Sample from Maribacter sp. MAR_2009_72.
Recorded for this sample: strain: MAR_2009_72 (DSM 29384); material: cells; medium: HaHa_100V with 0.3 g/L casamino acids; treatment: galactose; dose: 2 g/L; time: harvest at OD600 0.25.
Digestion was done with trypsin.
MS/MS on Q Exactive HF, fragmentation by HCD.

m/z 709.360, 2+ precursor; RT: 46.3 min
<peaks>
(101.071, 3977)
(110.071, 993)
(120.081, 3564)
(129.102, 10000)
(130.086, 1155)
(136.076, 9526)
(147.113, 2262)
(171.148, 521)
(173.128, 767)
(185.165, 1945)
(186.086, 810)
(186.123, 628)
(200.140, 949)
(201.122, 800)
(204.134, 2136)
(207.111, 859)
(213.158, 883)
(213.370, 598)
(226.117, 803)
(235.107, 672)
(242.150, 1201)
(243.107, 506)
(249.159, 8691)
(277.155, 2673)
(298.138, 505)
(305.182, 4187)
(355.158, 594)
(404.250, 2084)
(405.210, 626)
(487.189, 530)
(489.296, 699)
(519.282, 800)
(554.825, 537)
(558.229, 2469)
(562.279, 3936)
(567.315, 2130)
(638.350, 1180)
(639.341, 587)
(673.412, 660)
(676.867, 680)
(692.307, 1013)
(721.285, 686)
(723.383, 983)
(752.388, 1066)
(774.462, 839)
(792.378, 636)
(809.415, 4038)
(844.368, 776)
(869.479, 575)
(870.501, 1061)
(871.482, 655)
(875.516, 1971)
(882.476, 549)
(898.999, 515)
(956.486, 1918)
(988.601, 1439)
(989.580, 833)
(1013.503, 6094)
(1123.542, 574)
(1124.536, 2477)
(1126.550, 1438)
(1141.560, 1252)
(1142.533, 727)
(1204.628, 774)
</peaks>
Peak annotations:
- y1, 147.113
- y2, 204.134
- y3, 305.182
- y4, 404.250
- y5, 567.315
- y6, 638.350
- y7, 752.388
- y8, 809.415
- y9, 956.486
- y10, 1013.503
- y11, 1141.560
- b2, 277.155
- b3, 405.210
- y1-H2O, 129.102
- y1-NH3, 130.086
- y2-H2O, 186.123
- y11-H2O, 1123.542
- y11-NH3, 1124.536
- y11-H2O^2+, 562.279
- a2, 249.159
- int(VT-CO), 173.128
- int(QG), 186.086
- int(VT), 201.122
- int(AY-CO), 207.111
- int(AY), 235.107
- int(LQ), 242.150
- int(GNA), 243.107
- immonium Q, 101.071
- immonium F, 120.081
- immonium Y, 136.076
Candidates:
1) YLQGFGNAYVTGK [99%]
Formula: C66H96N16O19; Measured neutral mass: 1416.705 Da